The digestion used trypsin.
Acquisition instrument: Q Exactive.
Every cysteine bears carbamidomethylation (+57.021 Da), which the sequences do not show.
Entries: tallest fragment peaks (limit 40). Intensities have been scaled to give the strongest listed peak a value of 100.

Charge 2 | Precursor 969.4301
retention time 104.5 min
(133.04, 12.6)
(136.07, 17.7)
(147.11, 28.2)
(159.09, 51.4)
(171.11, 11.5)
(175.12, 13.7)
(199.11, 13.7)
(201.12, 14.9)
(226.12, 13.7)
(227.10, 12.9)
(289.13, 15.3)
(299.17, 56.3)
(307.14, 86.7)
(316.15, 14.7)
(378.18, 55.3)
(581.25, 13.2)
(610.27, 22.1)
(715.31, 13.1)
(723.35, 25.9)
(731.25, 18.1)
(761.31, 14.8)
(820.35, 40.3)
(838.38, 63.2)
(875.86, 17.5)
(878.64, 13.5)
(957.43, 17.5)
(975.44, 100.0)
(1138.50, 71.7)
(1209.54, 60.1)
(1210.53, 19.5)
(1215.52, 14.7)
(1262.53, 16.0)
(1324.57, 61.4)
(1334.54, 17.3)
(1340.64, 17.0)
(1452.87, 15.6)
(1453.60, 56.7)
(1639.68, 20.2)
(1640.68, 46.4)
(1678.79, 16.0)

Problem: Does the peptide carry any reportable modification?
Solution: No, nothing to report.

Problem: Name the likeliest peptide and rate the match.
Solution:
1) LGQWEDAYHDLTMACK [99%]

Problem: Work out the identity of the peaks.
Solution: y1 = 147.11, y2 = 307.14, y3 = 378.18, y5 = 610.27, y6 = 723.35, y7 = 838.38, y8 = 975.44, y9 = 1138.50, y10 = 1209.54, y11 = 1324.57, y12 = 1453.60, y13 = 1639.68, y13++ = 820.35, b2 = 171.11, b3 = 299.17, b10 = 1215.52, y2-H2O = 289.13, y8-H2O = 957.43, y14-NH3++ = 875.86, imm(C(cam)) = 133.04, imm(Y) = 136.07, imm(W) = 159.09

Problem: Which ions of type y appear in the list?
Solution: y1, y2, y3, y5, y6, y7, y8, y9, y10, y11, y12 and y13.